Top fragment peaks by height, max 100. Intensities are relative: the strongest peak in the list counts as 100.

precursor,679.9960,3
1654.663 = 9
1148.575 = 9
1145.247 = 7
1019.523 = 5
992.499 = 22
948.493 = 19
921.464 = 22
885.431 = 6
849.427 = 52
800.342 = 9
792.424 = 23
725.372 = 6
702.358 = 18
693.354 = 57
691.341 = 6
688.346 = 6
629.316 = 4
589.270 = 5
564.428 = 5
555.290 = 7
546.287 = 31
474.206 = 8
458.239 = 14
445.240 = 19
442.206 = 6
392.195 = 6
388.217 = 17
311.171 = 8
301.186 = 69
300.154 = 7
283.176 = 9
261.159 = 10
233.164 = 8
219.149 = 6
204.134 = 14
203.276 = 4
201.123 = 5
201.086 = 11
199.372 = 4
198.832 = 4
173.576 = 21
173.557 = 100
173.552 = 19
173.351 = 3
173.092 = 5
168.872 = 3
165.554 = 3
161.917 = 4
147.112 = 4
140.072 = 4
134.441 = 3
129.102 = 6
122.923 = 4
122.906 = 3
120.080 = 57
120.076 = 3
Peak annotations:
147.112	y(1)
204.134	y(2)
301.186	y(3)
388.217	y(4)
445.240	y(5)
546.287	y(6)
693.354	y(7)
792.424	y(8)
921.464	y(9)
992.499	y(10)
261.159	b(2)
800.342	b(6)
129.102	y(1)-18
283.176	y(3)-18
458.239	b(4)-98
555.290	b(5)-98
702.358	b(6)-98
849.427	b(7)-98
948.493	b(8)-98
1019.523	b(9)-98
1148.575	b(10)-98
233.164	a(2)
173.092	AE-28 internal
201.086	AE internal
300.154	VAE internal
392.195	PFF internal
691.341	PFFVAE internal
120.080	immonium F
Suggested sequence: FLS[Phospho]QPFFVAEVFTGSPGK, 0.99
Modifications: phosphorylation on S3; Molecular formula: C95H137N20O28P; Calculated mass: 2036.9649 Da; Precursor mass error: +0.6 ppm; Share of listed intensity explained: 67%

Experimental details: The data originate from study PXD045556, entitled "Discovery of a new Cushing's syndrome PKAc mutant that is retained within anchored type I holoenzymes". Species listed for the study: Escherichia coli and Homo sapiens. This study characterises a Cushing's syndrome driver mutation in the PKA catalytic subunit (PKAc W196G). These runs measure autophosphorylation of wild-type and W196G PKAc proteins purified from E. coli, comparing tryptic digests of the two forms by quantitative mass spectrometry.